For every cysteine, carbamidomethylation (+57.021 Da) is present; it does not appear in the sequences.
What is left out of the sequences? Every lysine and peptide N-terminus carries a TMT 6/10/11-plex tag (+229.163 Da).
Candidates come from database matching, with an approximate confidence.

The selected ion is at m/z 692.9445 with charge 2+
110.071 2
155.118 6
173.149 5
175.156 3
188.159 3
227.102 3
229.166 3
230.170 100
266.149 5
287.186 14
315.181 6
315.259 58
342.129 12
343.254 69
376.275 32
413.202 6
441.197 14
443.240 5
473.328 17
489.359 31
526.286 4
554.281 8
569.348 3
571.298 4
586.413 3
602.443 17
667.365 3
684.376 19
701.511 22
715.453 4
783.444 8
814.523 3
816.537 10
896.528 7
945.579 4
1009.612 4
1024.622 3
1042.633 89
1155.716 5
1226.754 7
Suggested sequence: IPEDVILK (prob. 99%)
Chemical formula: C59[13C]8H115N11[15N]2O17; Mass error: +0.1 ppm; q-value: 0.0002; Protein match: ATP-dependent helicase (dnaQ, A0A068DYF6); Position in protein: 59-66; Neutral mass: 1383.874 Da
Peak annotations:
227.102,internal PE
230.170,intact tag
315.259,a1
342.129,internal PED
343.254,b1
376.275,y1
441.197,internal PEDV
489.359,y2
554.281,internal PEDVI
569.348,b3
602.443,y3
667.365,internal PEDVIL
684.376,b4
701.511,y4
783.444,b5
816.537,y5
896.528,b6
945.579,y6
1009.612,b7
1024.622,y7-H2O
1042.633,y7

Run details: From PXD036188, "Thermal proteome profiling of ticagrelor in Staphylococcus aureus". organism=Staphylococcus aureus. The sample: tmt mix: ticagrelor doses and temperatures (2D thermal proteome profiling). Proteins were digested with trypsin. Analysis was carried out on Q Exactive.